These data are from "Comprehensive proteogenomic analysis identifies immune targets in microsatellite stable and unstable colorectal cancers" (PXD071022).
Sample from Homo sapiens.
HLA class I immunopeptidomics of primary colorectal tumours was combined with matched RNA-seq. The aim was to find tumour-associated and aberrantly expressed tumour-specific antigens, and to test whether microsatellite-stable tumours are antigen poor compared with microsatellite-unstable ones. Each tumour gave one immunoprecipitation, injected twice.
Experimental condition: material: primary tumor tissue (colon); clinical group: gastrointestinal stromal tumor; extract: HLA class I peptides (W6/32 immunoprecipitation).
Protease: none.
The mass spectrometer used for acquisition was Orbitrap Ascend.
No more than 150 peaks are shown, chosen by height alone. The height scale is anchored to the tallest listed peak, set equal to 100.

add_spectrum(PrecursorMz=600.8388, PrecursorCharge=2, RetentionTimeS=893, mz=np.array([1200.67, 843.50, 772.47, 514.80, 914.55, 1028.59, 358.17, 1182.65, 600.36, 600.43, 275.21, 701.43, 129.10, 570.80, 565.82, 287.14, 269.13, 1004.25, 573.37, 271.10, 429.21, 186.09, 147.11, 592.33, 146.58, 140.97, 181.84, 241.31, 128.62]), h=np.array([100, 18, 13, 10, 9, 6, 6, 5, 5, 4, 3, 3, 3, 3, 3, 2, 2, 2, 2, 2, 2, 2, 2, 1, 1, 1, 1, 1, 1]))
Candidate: ATNAAAQNAIKK
Reliability: confident, 99%
Next best: none
Formula: C50H89N17O17; Theoretical neutral mass: 1199.6622 Da; Share of listed intensity explained: 85%; Bond coverage: 8 of 11; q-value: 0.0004; Order not shown by the fragments: A1-T2, N8-I10
Peaks accounted for: 147.11 y1 +K, 275.21 y2 +K, 573.37 y5 +NAI, 701.43 y6 +Q, 772.47 y7 +A, 843.50 y8 +A, 914.55 y9 +A, 1028.59 y10 +N, 514.80 y10 2+, 287.14 b3 +ATN, 358.17 b4 +A, 429.21 b5 +A, 129.10 y1-H2O, 269.13 b3-H2O, 592.33 prec-NH3 2+, 1200.67 prec